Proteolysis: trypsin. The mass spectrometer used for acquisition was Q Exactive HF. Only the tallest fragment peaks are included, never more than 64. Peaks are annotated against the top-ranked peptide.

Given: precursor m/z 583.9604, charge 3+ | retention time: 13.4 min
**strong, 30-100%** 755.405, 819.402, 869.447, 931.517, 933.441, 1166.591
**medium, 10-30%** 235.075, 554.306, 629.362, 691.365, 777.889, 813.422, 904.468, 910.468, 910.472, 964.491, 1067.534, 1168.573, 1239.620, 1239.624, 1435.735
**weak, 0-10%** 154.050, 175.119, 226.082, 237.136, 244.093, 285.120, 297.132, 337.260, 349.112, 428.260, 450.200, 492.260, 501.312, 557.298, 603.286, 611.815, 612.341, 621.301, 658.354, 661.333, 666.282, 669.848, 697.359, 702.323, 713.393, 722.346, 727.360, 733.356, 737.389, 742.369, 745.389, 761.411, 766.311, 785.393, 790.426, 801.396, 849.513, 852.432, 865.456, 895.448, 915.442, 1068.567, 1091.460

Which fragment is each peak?
691.365 is y5 | 1168.573 is y9 | 904.468 is y7 | 1239.624 is y10 | 1067.534 is y8 | 1435.735 is y12 | 554.306 is y4 | 790.426 is y6 | 661.333 is y11-NH3++ | 175.119 is y1 | 745.389 is y13-NH3++ | 669.848 is y11++ | 226.082 is b2-H2O | 244.093 is b2

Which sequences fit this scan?
ENAPVATYNVHEHLR (0.99)

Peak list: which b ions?
b2.

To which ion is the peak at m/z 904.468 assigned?
The ion at m/z 904.468 is y7, corresponding to the last 7 residues (NVHEHLR), charge 1+.

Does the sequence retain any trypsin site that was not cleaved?
There are none.

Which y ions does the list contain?
y1, y4, y5, y6, y7, y8, y9, y10, y11 and y12.